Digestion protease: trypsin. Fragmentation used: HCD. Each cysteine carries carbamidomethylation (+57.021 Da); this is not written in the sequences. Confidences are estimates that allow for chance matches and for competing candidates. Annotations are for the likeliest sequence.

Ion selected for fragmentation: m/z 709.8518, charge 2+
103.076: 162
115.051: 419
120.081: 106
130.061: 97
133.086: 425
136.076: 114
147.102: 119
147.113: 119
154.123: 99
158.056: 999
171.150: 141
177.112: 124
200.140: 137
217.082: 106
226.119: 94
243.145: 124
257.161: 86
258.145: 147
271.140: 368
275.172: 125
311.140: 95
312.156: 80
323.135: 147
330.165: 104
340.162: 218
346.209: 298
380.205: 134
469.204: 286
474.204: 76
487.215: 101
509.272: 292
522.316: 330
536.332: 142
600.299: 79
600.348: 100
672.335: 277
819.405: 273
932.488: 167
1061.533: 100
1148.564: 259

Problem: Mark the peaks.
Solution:
  147.113 y1 +K
  275.172 y2 +Q
  346.209 y3 +A
  509.272 y4 +Y
  672.335 y5 +Y
  819.405 y6 +F
  932.488 y7 +L
  1061.533 y8 +E
  1148.564 y9 +S
  158.056 b1 +[+43.0058]-N
  271.140 b2 +I
  487.215 b4 +SE
  600.299 b5 +L
  257.161 y2-H2O
  258.145 y2-NH3
  340.162 b3-H2O
  469.204 b4-H2O
  130.061 a1
  243.145 a2
  217.082 internal-SE
  311.140 internal-FY
  312.156 internal-ISE-H2O
  330.165 internal-ISE
  474.204 internal-FYY
  120.081 immonium F
  136.076 immonium Y

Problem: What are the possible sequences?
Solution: [+43.0058]-NISELFYYAQK
Match confidence: probable

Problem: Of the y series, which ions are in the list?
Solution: y1, y2, y3, y4, y5, y6, y7, y8 and y9.